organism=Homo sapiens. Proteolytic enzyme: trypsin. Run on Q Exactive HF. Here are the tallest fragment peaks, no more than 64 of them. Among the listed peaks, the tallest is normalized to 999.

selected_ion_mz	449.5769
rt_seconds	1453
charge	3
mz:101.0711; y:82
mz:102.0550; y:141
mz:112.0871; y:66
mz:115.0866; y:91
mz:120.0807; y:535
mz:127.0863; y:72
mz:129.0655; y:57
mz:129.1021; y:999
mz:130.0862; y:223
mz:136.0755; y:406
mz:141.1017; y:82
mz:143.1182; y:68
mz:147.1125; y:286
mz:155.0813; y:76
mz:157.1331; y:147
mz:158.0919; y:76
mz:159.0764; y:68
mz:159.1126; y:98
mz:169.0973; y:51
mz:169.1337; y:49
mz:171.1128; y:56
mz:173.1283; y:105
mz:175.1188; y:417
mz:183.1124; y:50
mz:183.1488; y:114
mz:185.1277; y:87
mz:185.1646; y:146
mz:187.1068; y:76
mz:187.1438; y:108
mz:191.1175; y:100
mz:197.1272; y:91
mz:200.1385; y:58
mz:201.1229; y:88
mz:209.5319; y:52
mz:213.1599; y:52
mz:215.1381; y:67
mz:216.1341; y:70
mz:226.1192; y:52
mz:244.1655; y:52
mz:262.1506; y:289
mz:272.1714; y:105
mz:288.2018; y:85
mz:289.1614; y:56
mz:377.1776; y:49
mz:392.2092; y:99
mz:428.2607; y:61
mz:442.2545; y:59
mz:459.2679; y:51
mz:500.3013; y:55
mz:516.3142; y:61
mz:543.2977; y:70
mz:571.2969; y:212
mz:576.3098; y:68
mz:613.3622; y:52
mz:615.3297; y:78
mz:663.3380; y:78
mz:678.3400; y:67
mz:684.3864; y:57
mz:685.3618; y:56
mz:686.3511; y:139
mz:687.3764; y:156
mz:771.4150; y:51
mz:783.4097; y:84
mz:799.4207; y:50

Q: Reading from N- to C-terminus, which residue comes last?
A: The residue is arginine (R).

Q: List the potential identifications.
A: RVWELSKAN[+0.9840]SR
Confidence: very strong, 99%

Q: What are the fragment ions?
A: 175.1188 y1; 262.1506 y2; 377.1776 y3; 576.3098 y5; 663.3380 y6; 442.2545 b3; 571.2969 b4; 684.3864 b5; 771.4150 b6; 158.0919 y1-NH3; 120.0807 b2-NH3++; 102.0550 E immonium; 112.0871 R-NH3 immonium

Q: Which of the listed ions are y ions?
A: y1, y2, y3, y5 and y6.

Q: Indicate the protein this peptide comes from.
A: Antithrombin-III (SERPINC1, P01008), residues 79 to 89.